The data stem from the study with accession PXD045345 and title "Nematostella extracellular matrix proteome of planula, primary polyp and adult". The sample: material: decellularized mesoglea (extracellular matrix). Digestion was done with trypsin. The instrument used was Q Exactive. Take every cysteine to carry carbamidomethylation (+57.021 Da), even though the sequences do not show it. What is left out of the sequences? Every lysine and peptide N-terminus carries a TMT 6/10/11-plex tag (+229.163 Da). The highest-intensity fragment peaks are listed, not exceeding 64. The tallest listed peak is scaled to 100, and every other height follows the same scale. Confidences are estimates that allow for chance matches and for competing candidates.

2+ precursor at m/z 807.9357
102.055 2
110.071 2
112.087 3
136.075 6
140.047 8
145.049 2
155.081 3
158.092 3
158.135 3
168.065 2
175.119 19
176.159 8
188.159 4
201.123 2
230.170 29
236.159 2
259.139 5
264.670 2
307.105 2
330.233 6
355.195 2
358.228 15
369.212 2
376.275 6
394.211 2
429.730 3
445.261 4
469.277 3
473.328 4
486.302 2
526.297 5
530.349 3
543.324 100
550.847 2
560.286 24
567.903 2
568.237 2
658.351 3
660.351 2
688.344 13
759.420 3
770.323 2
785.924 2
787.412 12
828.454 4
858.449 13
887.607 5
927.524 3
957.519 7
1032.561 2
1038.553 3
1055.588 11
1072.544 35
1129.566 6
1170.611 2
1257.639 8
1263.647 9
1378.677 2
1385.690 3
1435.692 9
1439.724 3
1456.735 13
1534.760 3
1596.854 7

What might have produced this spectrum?
QSDQVAVDGPLTR
Confidence: very strong

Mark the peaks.
112.087,Imm-R-NH3
155.081,int GP
158.092,y1-NH3
175.119,y1
230.170,whole tag
259.139,y2-NH3
330.233,a1
358.228,b1
369.212,int GPLT
445.261,b2
469.277,y4-NH3
486.302,y4
526.297,y5-NH3
543.324,y5
560.286,b3
658.351,y6
660.351,a4
688.344,b4
759.420,a5
787.412,b5
828.454,y8
858.449,b6
927.524,y9
957.519,b7
1038.553,y10-NH3
1055.588,y10
1072.544,b8
1129.566,b9
1170.611,y11
1257.639,y12

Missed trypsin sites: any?
It has none.

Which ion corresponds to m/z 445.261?
At m/z 445.261: b2, corresponding to the first 2 residues (QS), charge 1+.